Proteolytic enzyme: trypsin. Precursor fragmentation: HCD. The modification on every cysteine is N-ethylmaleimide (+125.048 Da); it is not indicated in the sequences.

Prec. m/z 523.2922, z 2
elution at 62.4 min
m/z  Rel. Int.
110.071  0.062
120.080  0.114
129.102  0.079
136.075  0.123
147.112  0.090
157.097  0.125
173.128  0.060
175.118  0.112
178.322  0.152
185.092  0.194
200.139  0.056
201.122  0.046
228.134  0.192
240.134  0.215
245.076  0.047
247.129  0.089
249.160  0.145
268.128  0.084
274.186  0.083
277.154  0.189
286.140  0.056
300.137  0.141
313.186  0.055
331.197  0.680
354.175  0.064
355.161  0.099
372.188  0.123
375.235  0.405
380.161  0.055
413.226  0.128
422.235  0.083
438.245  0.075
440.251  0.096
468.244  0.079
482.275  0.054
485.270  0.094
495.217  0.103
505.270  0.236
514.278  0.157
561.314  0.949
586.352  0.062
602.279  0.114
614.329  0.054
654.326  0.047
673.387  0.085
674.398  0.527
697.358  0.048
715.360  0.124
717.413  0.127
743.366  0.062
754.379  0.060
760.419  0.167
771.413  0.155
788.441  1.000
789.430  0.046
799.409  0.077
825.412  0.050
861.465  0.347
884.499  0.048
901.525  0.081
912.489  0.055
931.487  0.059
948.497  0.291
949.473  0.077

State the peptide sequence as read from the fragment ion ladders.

The 2+ precursor at m/z 523.2922 corresponds to a neutral mass of 1044.570 Da.

y-ion series, C-terminus onward, starting at 19.018 (water plus a proton):
y1 175.118: +156.100 = R
y2 274.186: +99.068 = V
y3 375.235: +101.049 = T
y4 561.314: +186.079 = W
y5 674.398: +113.084 = L/I
y6 788.441: +114.043 = N
y7 901.525: +113.084 = L/I
Difference between MH+ and the last y ion: 144.05 = tentatively G + S, order unknown

b ladder as read from the N-terminus, with a proton (1.007) as the base:
b(n) 372.188: +371.181 = a gap, left open
b(n) 485.270: +113.082 = L/I

Together the steps give [gap 144.05]LNLWTVR, with each open stretch written as its mass. Mass does not tell L from I, so L stands for either.

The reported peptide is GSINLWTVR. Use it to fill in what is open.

GS accounts for the 144.05 gap (calc. 144.053).
Peptide mass: 1044.572 Da (calculated).

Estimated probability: 0.99
Assigned peaks: y1 at 175.118, y2 at 274.186, y3 at 375.235, y4 at 561.314, y5 at 674.398, y6 at 788.441, y7 at 901.525, b4 at 372.188, b5 at 485.270, y6-NH3 at 771.413, y7-NH3 at 884.499, b3-H2O at 240.134, b4-H2O at 354.175, b4-NH3 at 355.161, b5-NH3 at 468.244, b6-NH3 at 654.326, SI-CO internal at 173.128, IN-CO internal at 200.139, SI internal at 201.122, IN internal at 228.134